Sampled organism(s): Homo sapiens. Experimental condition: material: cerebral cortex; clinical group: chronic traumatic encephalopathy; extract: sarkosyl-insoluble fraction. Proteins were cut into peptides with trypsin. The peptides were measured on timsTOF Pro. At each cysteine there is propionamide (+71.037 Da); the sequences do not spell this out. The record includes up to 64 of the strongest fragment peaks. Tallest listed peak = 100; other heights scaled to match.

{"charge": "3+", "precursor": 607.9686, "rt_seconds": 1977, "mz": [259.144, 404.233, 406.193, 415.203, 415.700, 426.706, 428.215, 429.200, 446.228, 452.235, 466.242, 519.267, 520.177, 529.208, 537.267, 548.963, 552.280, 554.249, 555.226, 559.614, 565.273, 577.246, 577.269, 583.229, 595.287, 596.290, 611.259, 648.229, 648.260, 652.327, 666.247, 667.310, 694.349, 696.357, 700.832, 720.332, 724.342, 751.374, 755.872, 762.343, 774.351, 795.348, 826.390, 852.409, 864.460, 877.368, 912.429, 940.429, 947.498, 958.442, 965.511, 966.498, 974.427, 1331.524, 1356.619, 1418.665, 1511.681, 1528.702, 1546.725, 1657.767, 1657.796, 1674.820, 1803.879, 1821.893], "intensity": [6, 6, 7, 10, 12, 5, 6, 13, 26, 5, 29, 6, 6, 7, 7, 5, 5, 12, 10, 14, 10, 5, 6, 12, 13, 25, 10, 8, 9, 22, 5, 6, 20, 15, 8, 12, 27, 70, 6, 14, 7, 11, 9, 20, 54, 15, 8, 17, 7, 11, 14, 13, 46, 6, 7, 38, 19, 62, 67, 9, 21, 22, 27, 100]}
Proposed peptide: FKQDSNHTIGVEFGSR
Certainty: confident
Runners-up: none close
Modified residues: none; Molecular formula: C79H120N24O26; Theoretical neutral mass: 1820.8806 Da; Taxon: Homo sapiens; Neutral mass: 1820.884 Da
Fragment annotation: 1821.893 (prec), 751.374 (y(7)), 1546.725 (y(14)), 1528.702 (y(14)-18), 864.460 (y(8)), 1418.665 (y(13)), 466.242 (y(4)), 652.327 (y(12)^2), 1674.820 (y(15)), 1657.796 (y(15)-17), 694.349 (y(6)), 940.429 (b(8)-18), 965.511 (y(9)), 595.287 (y(5)), 429.200 (b(7)^2), 720.332 (b(6)), 958.442 (b(8)), 700.832 (y(13)-18^2), 947.498 (y(9)-18), 404.233 (b(3)), 577.269 (y(5)-18), 259.144 (b(2)-17)